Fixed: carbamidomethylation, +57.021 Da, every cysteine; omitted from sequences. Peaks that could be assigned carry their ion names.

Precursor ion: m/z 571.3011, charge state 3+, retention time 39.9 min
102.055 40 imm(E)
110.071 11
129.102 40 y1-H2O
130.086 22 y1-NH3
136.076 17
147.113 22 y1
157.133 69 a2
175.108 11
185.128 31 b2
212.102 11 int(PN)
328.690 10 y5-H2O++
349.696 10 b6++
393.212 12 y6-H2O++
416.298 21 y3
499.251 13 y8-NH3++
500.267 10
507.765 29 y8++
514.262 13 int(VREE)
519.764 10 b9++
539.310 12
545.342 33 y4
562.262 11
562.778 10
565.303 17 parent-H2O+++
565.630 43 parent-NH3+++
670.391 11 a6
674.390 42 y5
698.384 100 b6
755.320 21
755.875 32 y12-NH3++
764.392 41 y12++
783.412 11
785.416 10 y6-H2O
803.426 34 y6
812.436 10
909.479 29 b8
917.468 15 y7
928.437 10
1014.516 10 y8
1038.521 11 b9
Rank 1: ALVREEPNEEELRK
Match confidence: highly likely, 90%
Next best: none
Modified residues: none | Molecular formula: C72H122N22O26 | Monoisotopic mass: 1710.8901 Da | Share of listed intensity explained: 85% | Bond coverage: 8 of 13 | Taxon: Bacteroides intestinalis

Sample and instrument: Protease: trypsin. Acquisition: HCD on Orbitrap Exploris 480.